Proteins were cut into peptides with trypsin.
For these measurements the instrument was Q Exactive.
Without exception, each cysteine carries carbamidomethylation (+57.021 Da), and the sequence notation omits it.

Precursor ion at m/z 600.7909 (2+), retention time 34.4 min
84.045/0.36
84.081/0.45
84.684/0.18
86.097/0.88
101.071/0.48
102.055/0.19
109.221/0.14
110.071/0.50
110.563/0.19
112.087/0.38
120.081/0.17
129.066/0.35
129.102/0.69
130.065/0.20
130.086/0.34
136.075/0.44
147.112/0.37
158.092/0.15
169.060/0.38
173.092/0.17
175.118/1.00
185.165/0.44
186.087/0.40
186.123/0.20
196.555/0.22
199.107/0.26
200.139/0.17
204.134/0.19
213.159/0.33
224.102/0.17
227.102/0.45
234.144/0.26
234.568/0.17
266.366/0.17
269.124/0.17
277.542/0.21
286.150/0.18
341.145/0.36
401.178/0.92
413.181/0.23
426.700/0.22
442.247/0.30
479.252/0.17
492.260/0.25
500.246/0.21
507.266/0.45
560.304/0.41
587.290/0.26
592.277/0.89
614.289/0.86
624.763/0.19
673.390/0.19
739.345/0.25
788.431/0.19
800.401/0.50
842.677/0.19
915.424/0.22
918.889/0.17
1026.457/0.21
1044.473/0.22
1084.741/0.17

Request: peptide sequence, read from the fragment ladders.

A neutral mass of 1199.567 Da follows from the precursor at m/z 600.7909 with charge 2+.

y-ion ladder, read starting at the C-terminus, from H2O plus a proton (19.018):
y1 175.118: +156.100 = R
y(n) 587.290: +412.172 = an unresolved gap
y(n) 800.401: +213.111 = a gap that may be G + R, or N + V (this step gives no order)
y(n) 915.424: +115.023 = D
y(n) 1044.473: +129.049 = E
MH+ exceeds the last y ion by 156.10, corresponding to R

The b series is read from the N-terminus and starts from a proton (1.007):
b2 286.150: +285.143 = a gap that may be E + R, or V + W (this step gives no order)
b3 401.178: +115.028 = D
b4 500.246: +99.068 = V
b5 614.289: +114.043 = N
b(n) 1026.457: +412.168 = an unresolved gap
End of the b ladder to MH+ - H2O: 156.11 = R

Result: REDVN[412.168]R, incomplete where a mass is shown.

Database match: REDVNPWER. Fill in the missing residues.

412.168: PWE, 412.175 by calculation
The peptide's calculated mass is 1199.568 Da.

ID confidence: near certain, 99%
What each peak is: {"y1": 175.118, "y4": 587.290, "y6": 800.401, "y7": 915.424, "y8": 1044.473, "b2": 286.150, "b3": 401.178, "b4": 500.246, "b5": 614.289, "b8": 1026.457, "y1-NH3": 158.092, "b2-NH3": 269.124, "precursor-NH3 2+": 592.277, "int(PWE)": 413.181, "imm E-H2O": 84.045, "imm E": 102.055, "imm R-NH3": 112.087}